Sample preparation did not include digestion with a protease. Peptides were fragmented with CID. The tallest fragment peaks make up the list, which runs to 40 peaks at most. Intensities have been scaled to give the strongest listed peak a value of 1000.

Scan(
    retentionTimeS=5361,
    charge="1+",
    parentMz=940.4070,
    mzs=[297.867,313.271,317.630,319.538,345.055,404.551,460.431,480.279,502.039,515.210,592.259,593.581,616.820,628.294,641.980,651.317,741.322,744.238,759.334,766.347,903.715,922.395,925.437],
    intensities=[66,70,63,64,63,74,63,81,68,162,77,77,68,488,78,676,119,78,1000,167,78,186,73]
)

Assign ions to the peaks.
651.317 y6 | 766.347 y7 +D | 515.210 b6 | 628.294 b7 +L | 759.334 b8 +M | 741.322 b8-H2O | 922.395 prec-H2O

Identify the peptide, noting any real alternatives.
SSDPGALMY 99%

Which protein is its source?
Neutrophil collagenase (MMP8, P22894), residues 228 to 236.

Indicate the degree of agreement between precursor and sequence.
-1.1 ppm, based on a calculated m/z of 940.4081.